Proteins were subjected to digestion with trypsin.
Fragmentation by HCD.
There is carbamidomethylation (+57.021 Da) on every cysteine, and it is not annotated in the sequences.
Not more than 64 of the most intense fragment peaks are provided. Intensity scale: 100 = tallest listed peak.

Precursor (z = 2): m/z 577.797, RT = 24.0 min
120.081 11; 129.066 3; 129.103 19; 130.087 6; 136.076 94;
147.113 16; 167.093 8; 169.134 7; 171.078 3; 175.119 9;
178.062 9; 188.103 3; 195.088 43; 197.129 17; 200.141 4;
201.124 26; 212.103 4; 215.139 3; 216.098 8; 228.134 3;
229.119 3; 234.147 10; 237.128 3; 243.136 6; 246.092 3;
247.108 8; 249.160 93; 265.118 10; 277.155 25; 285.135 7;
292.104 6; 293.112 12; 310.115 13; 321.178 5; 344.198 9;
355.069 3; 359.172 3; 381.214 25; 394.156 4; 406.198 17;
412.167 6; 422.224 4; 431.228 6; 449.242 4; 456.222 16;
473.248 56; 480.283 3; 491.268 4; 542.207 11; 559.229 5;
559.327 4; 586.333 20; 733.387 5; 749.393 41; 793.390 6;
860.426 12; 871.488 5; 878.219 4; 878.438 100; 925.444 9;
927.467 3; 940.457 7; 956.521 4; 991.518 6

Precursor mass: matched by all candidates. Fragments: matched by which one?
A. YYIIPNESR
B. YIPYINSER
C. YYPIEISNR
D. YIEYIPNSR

Option D.

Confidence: confident
Interpreted peaks: imm(Y) = 136.076; y1 = 175.119; internal PN = 212.103; internal IE-CO = 215.139; y4^2 = 237.128; internal IE = 243.136; a2 = 249.160; internal EY-CO = 265.118; b2 = 277.155; internal EY = 293.112; y3-NH3 = 359.172; b3 = 406.198; y4-NH3 = 456.222; y4 = 473.248; y5 = 586.333; y6 = 749.393; y7-H2O = 860.426; y7 = 878.438; y8 = 991.518